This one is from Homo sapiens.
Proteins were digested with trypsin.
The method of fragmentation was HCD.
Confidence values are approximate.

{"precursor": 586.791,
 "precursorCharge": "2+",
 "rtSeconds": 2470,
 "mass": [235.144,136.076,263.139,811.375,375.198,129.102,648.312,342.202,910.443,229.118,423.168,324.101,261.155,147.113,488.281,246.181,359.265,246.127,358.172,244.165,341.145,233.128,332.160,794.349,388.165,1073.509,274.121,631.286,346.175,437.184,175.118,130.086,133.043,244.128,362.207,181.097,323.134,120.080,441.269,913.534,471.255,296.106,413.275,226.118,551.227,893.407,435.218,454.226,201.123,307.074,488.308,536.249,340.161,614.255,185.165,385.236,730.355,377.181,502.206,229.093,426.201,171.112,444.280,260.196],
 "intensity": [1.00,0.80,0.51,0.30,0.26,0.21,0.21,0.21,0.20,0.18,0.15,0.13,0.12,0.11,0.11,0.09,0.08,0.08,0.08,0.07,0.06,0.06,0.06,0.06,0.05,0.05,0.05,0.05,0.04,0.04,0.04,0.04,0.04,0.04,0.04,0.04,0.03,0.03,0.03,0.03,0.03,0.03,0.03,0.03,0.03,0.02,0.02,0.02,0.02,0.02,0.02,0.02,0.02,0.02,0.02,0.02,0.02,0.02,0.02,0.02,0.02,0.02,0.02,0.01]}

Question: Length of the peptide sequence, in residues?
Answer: 9 residues.

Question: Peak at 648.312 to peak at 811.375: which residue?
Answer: The gap amounts to 163.063; the matching residue is tyrosine (Y) at residue mass 163.063.

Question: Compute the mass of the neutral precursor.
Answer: Using (m/z − 1.00728) × 2, the mass is 1171.567 Da.

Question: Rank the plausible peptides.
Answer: VYVYC[+57.0215]INNK (0.99)

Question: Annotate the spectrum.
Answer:
mz,ion
129.102,y(1)-H2O
130.086,y(1)-NH3
133.043,immonium C(cam)
136.076,immonium Y
147.113,y(1)
229.093,NN internal
235.144,a(2)
244.128,y(2)-NH3
246.127,C[+57.0215]I-CO internal
261.155,y(2)
263.139,b(2)
274.121,C[+57.0215]I internal
296.106,YC[+57.0215]-CO internal
324.101,YC[+57.0215] internal
358.172,y(3)-NH3
362.207,b(3)
375.198,y(3)
388.165,C[+57.0215]IN internal
423.168,VYC[+57.0215] internal
426.201,YVY internal
437.184,YC[+57.0215]I internal
471.255,y(4)-NH3
488.281,y(4)
502.206,C[+57.0215]INN internal
536.249,VYC[+57.0215]I internal
551.227,YC[+57.0215]IN internal
631.286,y(5)-NH3
648.312,y(5)
794.349,y(6)-NH3
811.375,y(6)
910.443,y(7)
1073.509,y(8)

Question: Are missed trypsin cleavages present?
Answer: Missed sites: 0.